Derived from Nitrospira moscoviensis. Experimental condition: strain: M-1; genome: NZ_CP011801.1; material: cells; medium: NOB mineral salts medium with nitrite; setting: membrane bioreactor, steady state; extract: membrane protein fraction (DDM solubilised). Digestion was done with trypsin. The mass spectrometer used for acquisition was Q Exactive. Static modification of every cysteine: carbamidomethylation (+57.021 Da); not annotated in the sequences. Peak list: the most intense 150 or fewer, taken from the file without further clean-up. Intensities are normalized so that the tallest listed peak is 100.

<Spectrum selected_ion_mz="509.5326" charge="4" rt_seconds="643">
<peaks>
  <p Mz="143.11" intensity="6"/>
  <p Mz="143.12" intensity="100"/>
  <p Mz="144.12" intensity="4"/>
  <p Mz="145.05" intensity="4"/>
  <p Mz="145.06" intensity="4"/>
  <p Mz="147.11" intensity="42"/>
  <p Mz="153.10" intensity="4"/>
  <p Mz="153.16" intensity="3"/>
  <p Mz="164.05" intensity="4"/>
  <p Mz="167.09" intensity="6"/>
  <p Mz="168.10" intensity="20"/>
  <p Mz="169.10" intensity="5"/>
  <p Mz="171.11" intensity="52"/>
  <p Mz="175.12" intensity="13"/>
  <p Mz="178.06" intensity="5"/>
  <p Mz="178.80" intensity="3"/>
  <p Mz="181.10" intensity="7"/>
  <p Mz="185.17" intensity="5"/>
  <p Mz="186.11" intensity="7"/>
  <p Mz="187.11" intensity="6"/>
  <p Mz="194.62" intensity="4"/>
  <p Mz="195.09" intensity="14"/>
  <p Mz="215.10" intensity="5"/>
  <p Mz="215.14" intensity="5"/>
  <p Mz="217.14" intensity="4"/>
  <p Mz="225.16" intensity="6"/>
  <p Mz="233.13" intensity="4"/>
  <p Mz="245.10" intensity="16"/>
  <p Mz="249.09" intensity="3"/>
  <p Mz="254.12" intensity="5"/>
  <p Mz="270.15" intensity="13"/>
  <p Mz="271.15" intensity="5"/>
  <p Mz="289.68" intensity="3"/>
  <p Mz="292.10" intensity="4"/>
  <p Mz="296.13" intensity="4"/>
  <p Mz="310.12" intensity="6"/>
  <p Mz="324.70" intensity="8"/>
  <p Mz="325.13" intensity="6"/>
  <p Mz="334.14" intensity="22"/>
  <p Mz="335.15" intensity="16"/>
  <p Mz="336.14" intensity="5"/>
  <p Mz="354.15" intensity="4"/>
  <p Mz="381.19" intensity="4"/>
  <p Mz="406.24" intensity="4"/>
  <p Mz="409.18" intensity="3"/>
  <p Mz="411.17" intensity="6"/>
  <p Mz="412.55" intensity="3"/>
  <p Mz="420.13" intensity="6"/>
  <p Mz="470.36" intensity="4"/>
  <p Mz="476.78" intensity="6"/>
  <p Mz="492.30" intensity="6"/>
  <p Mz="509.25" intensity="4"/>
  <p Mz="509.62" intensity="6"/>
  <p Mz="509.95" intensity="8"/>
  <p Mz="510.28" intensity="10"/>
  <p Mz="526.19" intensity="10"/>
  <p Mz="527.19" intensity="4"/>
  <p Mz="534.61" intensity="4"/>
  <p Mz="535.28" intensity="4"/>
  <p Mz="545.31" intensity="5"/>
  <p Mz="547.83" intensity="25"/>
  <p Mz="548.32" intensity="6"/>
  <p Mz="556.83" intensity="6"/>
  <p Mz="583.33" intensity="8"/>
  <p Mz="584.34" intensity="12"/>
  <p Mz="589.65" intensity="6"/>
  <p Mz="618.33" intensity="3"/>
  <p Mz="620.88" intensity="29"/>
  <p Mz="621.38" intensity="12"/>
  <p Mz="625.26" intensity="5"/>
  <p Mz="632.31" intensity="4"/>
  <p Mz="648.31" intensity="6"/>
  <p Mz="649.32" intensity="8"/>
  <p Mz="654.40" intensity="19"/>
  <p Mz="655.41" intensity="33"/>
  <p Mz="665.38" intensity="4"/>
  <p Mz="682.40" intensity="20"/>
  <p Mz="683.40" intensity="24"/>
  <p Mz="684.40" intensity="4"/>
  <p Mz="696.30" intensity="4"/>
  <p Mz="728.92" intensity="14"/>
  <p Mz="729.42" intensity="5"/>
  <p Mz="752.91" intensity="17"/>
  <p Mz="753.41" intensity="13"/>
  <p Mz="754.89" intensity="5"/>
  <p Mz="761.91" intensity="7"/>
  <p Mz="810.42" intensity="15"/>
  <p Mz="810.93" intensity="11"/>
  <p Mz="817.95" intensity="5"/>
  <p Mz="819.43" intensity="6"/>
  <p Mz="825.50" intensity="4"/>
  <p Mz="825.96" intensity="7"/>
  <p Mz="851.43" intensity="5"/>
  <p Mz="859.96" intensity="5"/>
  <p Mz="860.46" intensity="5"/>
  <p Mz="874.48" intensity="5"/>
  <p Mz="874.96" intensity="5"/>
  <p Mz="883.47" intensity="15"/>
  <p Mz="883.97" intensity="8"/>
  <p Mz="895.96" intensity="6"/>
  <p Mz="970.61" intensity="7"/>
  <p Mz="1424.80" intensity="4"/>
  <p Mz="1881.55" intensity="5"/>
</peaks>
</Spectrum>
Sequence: VAVDGHTDNRPIRSELKK
Posterior probability: 90%
Other contenders: none in contention
Chemical formula: C86H147N29O28
Calculated mass: 2034.0970 Da
Matched intensity: 33%
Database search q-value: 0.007
Precursor neutral mass: 2034.101 Da
Order taken from the database: V1-A2, G5-H6, T7-D8, N9-R10, P11-K17
Ions assigned:
143.12	a2+
144.12	a2+ iso1
147.11	y1+
153.10	b2-H2O+
171.11	b2+
296.13	internal GHT
310.12	internal DGH
411.17	internal DGHT
620.88	y10++
621.38	y10++ iso1
728.92	y12++
729.42	y12++ iso1
825.96	y14++
874.96	y15-NH3++
883.47	y15++
883.97	y15++ iso1
970.61	y8+